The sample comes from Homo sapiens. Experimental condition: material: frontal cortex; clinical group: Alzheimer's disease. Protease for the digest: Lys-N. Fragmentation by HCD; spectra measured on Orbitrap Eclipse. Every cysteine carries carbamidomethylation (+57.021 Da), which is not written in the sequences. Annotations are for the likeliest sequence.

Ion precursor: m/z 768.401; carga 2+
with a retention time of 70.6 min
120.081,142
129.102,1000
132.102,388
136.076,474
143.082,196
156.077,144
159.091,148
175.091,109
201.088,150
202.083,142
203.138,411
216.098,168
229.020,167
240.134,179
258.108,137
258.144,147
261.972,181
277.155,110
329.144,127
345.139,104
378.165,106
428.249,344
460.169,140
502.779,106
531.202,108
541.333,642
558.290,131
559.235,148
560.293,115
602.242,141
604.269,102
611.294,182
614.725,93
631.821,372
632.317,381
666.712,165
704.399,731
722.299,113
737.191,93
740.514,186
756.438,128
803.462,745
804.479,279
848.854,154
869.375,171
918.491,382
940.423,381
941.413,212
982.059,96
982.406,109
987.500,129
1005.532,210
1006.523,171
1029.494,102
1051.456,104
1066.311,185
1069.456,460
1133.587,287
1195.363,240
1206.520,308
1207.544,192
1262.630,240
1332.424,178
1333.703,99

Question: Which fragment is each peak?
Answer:
132.102: y1
203.138: y2
258.144: b2
428.249: b4
541.333: b5
704.399: b6
803.462: b7
918.491: b8
1005.532: b9
1133.587: b10
1262.630: b11
631.821: b11++
240.134: b2-H2O
987.500: b9-H2O
558.290: b10-H2O++
329.144: internal QEA
345.139: internal SQE
378.165: internal YVD
460.169: internal DSQE
136.076: imm. Y
632.317: b11++ 13C

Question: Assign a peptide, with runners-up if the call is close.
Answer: KEAVLYVDSQEAAL, probability 0.99

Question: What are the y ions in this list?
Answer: y1 and y2.

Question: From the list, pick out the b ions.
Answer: b2, b4, b5, b6, b7, b8, b9, b10 and b11.